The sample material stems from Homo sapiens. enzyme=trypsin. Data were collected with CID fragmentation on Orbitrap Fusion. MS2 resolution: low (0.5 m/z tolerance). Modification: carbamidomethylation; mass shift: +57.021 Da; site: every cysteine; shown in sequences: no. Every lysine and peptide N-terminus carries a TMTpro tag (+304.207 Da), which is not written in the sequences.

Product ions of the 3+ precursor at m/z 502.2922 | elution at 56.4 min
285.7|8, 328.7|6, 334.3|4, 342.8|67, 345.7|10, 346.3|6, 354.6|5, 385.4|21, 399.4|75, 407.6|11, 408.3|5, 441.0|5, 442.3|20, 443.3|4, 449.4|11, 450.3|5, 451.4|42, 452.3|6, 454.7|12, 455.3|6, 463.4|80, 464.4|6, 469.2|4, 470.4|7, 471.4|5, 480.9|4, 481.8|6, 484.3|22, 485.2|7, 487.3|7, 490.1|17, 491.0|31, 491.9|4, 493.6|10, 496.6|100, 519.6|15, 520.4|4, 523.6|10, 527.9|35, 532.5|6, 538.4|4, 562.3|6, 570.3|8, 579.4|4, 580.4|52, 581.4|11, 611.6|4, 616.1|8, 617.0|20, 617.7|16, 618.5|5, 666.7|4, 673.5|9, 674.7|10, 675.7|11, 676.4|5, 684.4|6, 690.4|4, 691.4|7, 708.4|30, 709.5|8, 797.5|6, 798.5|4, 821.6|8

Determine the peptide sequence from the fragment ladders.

For precursor m/z 502.2922 and charge 3+: neutral mass 1503.855 Da.

The y-ion series, read from the C-terminus, with a start of 19.018 (water plus a proton):
y1 451.4: +432.4 = K(+304.21)
y2 580.4: +129.0 = E
y3 708.4: +128.0 = Q
y4 821.6: +113.2 = L/I
MH+ minus the last y ion: 683.3 = a stretch of undetermined residues

The b series goes from the N-terminus, and its starting value is a proton (1.007):
b1 442.3: +441.3 = H with the terminal +304.21
b2 570.3: +128.0 = Q
b3 684.4: +114.1 = N
b4 797.5: +113.1 = L/I
Beyond the last b ion, up to the whole peptide (MH+, less water): 689.4 = a stretch of undetermined residues

The matching peptide is HQNLQEK; 1503.865 Da is its calculated mass. Note that the steps do not separate L from I.

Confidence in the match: firm, 99%
Ion assignments: y1 +K = 451.4 | y2 +E = 580.4 | y3 +Q = 708.4 | y4 +L = 821.6 | b1 +H = 442.3 | b2 +Q = 570.3 | b3 +N = 684.4 | b3(2+) = 342.8 | b4 +L = 797.5 | b4(2+) = 399.4 | b5(2+) +Q = 463.4 | b6(2+) +E = 527.9 | y2-H2O = 562.3 | y3-H2O = 690.4 | precursor-H2O(3+) = 496.6 | b1+i = 443.3 | y1+i = 452.3 | y2+i = 581.4 | y3+i = 709.5